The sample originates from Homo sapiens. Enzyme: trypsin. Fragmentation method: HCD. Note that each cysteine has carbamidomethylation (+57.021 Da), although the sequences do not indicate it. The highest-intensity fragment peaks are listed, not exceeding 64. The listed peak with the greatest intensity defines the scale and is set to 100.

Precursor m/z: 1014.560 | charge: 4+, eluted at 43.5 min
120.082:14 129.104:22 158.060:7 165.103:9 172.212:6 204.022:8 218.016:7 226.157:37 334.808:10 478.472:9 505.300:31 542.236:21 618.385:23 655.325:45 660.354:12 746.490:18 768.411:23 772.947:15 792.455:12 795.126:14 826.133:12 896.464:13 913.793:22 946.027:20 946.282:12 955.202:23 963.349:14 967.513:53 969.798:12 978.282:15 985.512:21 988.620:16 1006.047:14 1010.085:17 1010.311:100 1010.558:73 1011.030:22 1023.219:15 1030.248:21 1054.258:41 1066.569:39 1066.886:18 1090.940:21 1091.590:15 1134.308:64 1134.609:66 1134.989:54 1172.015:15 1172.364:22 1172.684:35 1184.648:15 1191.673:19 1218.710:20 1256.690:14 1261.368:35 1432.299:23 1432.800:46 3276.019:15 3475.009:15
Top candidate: FQEHIIQAPKPVEAIKRPSPDEPMTNLELKISASLK (prob. 90%)
Modifications: none | Chemical formula: C182H300N48O54S | Calculated monoisotopic mass: 4054.1925 Da | Share of listed intensity explained: 52% | Bonds covered: 13 of 35 | Organism: Homo sapiens | Measured neutral mass: 4054.211 Da
Fragment assignments:
ion	m/z
immonium F	120.08
y1-H2O	129.10
internal-PK	226.16
y5	505.30
b4	542.24
y6	618.39
b5	655.33
y7	746.49
b6	768.41
y14 2+	772.95
b7	896.46
y26 3+	955.20
b8	967.51
b26 3+	985.51
y9	988.62
parent-NH3 4+	1010.31
parent-NH3 4+ iso1	1010.56
b27 3+	1023.22
y28 3+	1030.25
y31 3+	1134.31
y32 3+	1172.02
b21 2+	1191.67
y26 2+	1432.30
y26 2+ iso1	1432.80